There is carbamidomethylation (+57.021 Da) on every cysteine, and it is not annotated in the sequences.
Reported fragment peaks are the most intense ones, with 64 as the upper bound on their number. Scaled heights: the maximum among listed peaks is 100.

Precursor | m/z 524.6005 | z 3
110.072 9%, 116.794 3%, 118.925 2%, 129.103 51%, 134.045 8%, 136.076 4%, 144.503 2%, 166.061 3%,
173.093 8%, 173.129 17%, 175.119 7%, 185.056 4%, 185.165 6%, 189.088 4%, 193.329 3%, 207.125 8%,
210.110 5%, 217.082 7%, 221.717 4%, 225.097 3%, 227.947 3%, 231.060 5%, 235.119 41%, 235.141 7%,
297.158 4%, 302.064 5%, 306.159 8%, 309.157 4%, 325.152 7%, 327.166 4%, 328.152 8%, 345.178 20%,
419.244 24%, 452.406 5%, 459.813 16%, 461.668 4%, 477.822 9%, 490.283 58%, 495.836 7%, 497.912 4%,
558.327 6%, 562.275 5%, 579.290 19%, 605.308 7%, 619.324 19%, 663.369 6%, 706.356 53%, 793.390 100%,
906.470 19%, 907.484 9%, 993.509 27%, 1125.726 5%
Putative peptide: KSEPHSLSSEALMR
ID confidence: very strong, 99%
PTMs: none | Elemental formula: C65H110N20O23S | Monoisotopic mass: 1570.7773 Da | Protein: Diablo IAP-binding mitochondrial protein (DIABLO, Q9NR28) | Protein's organism: Homo sapiens | Observed mass: 1570.780 Da | Residues whose order the peaks leave open: K1-E3, P4-H5
Fragment matches: y7 (793.390), y4 (490.283), y6 (706.356), int. PH (235.119), y9 (993.509), y3 (419.244), b3 (345.178), b5 (579.290), y8 (906.470), y5 (619.324), imm H (110.072), b3-NH3 (328.152), b3++ (173.093), int. PH-CO (207.125), y2 (306.159), y1 (175.119), y11-H2O++ (605.308), int. SE (217.082), b6-NH3++ (325.152), int. SE-CO (189.088), b3-H2O (327.166), int. HS (225.097)

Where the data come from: The sample material stems from Homo sapiens. Fragmentation was carried out by HCD.